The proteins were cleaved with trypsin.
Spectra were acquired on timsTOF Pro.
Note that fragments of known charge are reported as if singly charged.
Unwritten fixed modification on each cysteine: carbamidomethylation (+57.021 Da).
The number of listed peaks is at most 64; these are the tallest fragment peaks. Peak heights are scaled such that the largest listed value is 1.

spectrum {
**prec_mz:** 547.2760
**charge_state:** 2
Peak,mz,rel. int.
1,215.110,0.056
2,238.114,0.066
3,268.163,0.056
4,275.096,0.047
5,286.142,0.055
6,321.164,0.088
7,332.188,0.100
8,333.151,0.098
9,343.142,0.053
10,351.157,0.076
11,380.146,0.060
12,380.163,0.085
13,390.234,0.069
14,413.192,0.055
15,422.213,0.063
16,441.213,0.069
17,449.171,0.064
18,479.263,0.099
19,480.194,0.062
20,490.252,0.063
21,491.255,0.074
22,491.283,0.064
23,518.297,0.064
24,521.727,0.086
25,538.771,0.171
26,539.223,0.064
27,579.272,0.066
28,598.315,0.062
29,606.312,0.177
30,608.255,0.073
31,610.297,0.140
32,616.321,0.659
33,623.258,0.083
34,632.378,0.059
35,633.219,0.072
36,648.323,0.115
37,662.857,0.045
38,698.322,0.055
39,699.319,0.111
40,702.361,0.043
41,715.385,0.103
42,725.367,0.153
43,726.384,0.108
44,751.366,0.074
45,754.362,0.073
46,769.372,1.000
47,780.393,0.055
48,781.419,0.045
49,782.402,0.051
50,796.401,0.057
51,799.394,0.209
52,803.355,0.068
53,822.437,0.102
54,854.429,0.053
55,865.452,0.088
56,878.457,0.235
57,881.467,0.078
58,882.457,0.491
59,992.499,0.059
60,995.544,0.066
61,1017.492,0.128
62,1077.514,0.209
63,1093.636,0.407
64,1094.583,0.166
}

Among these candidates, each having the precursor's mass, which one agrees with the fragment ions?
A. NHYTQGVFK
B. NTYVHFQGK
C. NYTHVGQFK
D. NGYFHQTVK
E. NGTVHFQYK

B, namely NTYVHFQGK.

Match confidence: 99%
Peak identities: 616.32 (y5) | 878.46 (y7) | 538.77 (precursor-NH3^2+) | 715.39 (y6) | 332.19 (y3) | 479.26 (y4) | 490.25 (y8^2+)